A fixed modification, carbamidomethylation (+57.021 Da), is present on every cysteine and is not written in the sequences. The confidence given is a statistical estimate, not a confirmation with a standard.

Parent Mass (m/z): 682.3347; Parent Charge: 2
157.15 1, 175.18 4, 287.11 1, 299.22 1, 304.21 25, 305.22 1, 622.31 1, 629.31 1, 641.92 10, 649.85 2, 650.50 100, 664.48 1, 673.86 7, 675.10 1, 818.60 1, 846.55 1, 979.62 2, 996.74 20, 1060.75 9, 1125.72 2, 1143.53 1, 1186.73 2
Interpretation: RM[+15.9949]IETAQVDER [0.99]
PTMs: oxidation on M2; Chemical formula: C54H94N18O21S; Matched intensity: 20%; Bond coverage: 2 of 10; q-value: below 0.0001; From protein: Ras-related protein Rab-21 (RAB21, Q9UL25); Position in protein: 179-189
Peak identities:
- y(1), 175.18
- b(7), 846.55
- b(2) or y(2), 304.21
- y(9) or b(9), 1060.75

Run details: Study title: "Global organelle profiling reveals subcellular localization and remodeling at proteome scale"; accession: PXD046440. The study covers Homo sapiens and Human coronavirus OC43. The sample: strain: HEK293; material: cells. The digesting enzyme was trypsin. Tandem mass spectra were obtained on Orbitrap Fusion Lumos by means of HCD fragmentation. MS2 resolution: low (0.5 m/z tolerance).